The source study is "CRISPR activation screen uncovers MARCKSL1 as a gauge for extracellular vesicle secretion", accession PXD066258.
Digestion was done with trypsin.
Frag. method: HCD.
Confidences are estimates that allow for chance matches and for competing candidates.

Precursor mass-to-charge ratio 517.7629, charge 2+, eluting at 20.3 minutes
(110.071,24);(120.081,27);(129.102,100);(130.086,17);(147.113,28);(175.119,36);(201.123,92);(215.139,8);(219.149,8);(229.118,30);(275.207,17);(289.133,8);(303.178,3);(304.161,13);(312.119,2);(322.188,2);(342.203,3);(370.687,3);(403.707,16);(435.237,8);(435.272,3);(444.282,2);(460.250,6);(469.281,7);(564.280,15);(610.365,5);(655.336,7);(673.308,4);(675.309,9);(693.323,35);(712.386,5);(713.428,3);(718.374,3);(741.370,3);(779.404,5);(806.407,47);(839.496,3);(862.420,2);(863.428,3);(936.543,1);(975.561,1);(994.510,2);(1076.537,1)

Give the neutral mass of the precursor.
That works out to 1033.511 Da: (m/z − 1.00728) × 2.

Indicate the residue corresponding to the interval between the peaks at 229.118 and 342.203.
Subtraction gives 113.085, which matches the residue mass of leucine or isoleucine (L/I) (113.084).

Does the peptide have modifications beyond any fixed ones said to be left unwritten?
Yes. Modification(s): carbamidomethylation on C6.

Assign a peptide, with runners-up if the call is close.
DLLEEC[Carbamidomethyl]KK (prob. 0.99)

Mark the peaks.
y1-H2O = 129.102, y1-NH3 = 130.086, y1 = 147.113, a2 = 201.123, b2 = 229.118, y2 = 275.207, C[Carbamidomethyl]K internal = 289.133, b3 = 342.203, y6^2 = 403.707, y3 = 435.237, y7^2 = 460.250, y4 = 564.280, y5-H2O = 675.309, y5 = 693.323, y6 = 806.407

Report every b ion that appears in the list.
b2 and b3.

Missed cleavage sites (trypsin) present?
1 (after K7).